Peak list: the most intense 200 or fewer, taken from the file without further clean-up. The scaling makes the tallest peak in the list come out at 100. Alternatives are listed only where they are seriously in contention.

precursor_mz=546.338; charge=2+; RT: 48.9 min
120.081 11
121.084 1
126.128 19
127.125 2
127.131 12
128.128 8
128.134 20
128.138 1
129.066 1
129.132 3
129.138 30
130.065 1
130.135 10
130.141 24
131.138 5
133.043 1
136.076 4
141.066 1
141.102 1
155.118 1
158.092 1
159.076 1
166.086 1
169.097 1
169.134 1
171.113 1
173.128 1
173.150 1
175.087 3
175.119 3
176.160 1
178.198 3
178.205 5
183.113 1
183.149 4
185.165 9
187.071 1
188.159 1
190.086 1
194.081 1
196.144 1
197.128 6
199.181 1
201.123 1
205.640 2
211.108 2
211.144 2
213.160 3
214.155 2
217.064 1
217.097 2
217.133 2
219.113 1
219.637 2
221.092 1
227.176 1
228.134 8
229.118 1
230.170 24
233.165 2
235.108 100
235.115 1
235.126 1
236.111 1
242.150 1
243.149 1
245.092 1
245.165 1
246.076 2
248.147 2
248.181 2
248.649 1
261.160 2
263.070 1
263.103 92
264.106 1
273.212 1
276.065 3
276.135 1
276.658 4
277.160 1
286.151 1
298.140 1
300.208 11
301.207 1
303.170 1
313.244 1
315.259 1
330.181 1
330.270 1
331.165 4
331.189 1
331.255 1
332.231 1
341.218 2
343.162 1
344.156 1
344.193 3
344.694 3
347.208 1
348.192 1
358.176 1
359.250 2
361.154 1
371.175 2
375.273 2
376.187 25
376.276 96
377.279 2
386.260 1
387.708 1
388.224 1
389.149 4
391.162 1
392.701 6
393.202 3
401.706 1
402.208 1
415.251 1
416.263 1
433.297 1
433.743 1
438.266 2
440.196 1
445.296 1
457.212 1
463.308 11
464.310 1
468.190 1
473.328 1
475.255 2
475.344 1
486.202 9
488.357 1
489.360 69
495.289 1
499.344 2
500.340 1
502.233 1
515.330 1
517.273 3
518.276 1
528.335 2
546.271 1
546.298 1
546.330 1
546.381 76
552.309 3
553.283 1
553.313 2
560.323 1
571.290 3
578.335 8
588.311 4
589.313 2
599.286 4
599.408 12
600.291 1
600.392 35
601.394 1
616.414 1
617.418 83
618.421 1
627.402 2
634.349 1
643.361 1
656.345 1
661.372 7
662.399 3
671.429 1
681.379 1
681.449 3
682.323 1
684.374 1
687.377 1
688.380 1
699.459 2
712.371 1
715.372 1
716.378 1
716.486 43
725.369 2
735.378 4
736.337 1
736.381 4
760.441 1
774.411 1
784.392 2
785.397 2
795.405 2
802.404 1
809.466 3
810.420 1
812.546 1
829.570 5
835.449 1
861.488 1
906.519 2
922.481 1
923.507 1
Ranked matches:
1) DFLVQIK(+229.16)	very strong, 98%
Calculated monoisotopic mass: 1090.6589 Da
Intensity explained: 69%
Cleavages seen: 5 of 6
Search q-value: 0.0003
From protein: Exportin-1 (Xpo1, Q6P5F9)
Protein positions: 1017-1023
Matched peaks: 376.28 [y1] | 489.36 [y2] | 617.42 [y3] | 716.49 [y4] | 829.57 [y5] | 263.10 [b2] | 376.19 [b3] | 475.26 [b4] | 359.25 [y1-NH3] | 599.41 [y3-H2O] | 600.39 [y3-NH3] | 699.46 [y4-NH3] | 812.55 [y5-NH3] | 245.09 [b2-H2O] | 358.18 [b3-H2O] | 235.11 [a2] | 348.19 [a3] | 185.17 [LV-CO internal] | 213.16 [LV internal] | 214.16 [QI-CO internal] | 228.13 [VQ internal] | 233.17 [FL-CO internal] | 242.15 [QI internal] | 261.16 [FL internal] | 341.22 [LVQ internal] | 120.08 [Imm-F] | 230.17 [cleaved tag] | 126.13 [reporter] | 127.13 [reporter] | 127.13 [reporter] | 128.13 [reporter] | 128.13 [reporter] | 128.14 [reporter] | 129.13 [reporter] | 129.14 [reporter] | 130.14 [reporter] | 130.14 [reporter] | 131.14 [reporter] | 121.08 [Imm-F iso1] | 236.11 [a2 iso1] | 264.11 [b2 iso1] | 377.28 [y1 iso1] | 601.39 [y3-NH3 iso1] | 618.42 [y3 iso1]

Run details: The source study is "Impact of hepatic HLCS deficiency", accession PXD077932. Organism(s): Mus musculus. The sample: run type: fraction series; material: liver; genotype: Hlcs floxed; time: 24 h fasted; tmt mix: eGFP-injected control and iCre-injected Hlcs liver knockout; fraction: 2. The sample was digested using trypsin. Precursors were fragmented using HCD; instrument: Orbitrap Fusion Lumos.